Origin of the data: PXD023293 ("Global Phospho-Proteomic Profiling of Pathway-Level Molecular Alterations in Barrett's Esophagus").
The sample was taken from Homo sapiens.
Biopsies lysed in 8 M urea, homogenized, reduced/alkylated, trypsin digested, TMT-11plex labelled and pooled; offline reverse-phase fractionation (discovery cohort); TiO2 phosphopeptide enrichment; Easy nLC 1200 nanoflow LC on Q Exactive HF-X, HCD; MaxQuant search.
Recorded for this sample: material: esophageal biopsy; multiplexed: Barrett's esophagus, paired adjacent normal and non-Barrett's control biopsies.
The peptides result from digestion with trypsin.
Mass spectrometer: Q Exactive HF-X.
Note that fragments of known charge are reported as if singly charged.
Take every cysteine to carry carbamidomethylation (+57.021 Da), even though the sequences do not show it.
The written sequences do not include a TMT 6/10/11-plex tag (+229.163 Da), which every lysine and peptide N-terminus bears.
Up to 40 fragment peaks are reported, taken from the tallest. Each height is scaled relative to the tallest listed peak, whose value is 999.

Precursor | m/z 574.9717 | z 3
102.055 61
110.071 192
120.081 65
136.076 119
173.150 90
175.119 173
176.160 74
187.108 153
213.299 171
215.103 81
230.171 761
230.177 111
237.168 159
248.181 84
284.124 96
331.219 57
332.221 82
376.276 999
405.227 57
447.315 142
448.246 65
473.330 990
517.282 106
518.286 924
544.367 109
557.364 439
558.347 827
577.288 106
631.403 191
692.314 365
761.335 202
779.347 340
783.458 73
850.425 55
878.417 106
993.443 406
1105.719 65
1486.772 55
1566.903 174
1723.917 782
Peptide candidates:
#1 SMEDSVDVSAPK | 99%
PTMs: only the fixed ones; Formula: C67[13C]8H125N15[15N]2O26S; Matched intensity: 49%; Cleavages seen: 10 of 11; Protein: Protein AHNAK2 (AHNAK2, Q8IVF2); Position in protein: 851-862; Organism: Homo sapiens; Observed mass: 1721.893 Da; Residues whose order the peaks leave open: S1-M2
Fragment matches:
376.276,y1
473.330,y2
230.171,cleaved tag
993.443,b7
692.314,b4
779.347,b5
761.335,b5-H2O
631.403,y4
237.168,y2++
544.367,y3
577.288,b3
878.417,b6
448.246,b2
102.055,immonium E
850.425,a6